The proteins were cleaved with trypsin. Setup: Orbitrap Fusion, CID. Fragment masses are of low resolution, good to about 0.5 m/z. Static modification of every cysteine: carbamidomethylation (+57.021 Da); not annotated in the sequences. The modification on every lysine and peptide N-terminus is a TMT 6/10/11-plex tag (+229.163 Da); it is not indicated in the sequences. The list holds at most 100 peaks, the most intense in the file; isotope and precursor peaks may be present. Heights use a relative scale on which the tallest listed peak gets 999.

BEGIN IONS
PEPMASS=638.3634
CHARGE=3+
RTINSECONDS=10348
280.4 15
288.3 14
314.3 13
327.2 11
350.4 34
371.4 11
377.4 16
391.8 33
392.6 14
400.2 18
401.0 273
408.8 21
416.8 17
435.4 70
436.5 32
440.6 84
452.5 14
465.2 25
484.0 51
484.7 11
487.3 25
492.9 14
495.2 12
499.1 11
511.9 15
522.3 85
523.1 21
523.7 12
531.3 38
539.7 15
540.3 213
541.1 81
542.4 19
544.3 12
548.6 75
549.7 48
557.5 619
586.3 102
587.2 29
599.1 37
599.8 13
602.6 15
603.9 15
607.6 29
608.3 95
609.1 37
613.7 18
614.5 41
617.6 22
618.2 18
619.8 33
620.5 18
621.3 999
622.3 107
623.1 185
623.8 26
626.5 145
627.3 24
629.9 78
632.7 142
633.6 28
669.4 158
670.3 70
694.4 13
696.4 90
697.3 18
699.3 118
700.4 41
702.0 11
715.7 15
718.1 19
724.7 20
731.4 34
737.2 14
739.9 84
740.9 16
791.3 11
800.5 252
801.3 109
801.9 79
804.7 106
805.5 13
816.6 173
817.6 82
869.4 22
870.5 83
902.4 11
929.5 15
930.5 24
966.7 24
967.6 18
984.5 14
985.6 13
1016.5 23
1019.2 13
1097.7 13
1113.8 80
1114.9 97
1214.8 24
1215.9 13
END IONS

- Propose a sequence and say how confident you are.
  {"EQVLTPSLFFSFLR": 0.99}

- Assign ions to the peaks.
  b5 2+ = 401.0, y6 2+ = 408.8, y3 = 435.4, y7 2+ = 465.2, b2 = 487.3, y4 = 522.3, b8-H2O 2+ = 540.3, y9 2+ = 557.5, b3 = 586.3, b3 M+1 = 587.2, y10 2+ = 608.3, b9 2+ = 623.1, precursor-H2O 3+ = 632.7, y5 = 669.4, y5 M+1 = 670.3, b10 2+ = 696.4, b4 = 699.3, b4 M+1 = 700.4, b11 2+ = 739.9, b5 = 800.5, b5 M+1 = 801.3, b12-H2O 2+ = 804.7, y6 = 816.6, y6 M+1 = 817.6, b13 2+ = 870.5, y8 = 1016.5, y9 = 1113.8, y10 = 1214.8, y10 M+1 = 1215.9